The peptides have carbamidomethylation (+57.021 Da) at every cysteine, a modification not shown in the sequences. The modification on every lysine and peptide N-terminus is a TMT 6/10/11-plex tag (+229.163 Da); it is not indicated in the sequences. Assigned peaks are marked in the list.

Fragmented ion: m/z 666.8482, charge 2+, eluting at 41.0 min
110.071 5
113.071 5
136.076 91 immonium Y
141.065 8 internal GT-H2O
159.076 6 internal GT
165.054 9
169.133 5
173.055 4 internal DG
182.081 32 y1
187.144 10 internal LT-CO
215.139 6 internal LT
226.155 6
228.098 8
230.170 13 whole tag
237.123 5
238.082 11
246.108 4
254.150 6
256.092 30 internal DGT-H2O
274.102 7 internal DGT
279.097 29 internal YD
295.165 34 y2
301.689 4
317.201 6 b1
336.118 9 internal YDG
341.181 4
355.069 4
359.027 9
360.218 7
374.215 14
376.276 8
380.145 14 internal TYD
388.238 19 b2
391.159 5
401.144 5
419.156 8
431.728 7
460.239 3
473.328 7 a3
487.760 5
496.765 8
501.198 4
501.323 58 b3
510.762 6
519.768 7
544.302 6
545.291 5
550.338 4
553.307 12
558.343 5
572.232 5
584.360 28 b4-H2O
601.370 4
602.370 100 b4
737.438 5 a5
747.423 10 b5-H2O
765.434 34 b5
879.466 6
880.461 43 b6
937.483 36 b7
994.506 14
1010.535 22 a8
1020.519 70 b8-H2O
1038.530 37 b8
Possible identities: {"SALTYDGTLY": 0.99}
Molecular formula: C58[13C]4H94N11[15N]O20
Theoretical neutral mass: 1331.6812 Da
Matched intensity: 77%
Bond coverage: 9 of 9
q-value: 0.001
Precursor neutral mass: 1331.682 Da
Residues the ladder does not order: none

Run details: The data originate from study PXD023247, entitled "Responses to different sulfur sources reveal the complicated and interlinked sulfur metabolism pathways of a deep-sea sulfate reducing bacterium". The biological material was derived from Oceanidesulfovibrio marinus. Recorded for this sample: run type: fraction series; strain: CS1; material: cells. Proteins were subjected to digestion with trypsin. Mass spectrometer: Q Exactive Plus. Fragmentation method: HCD.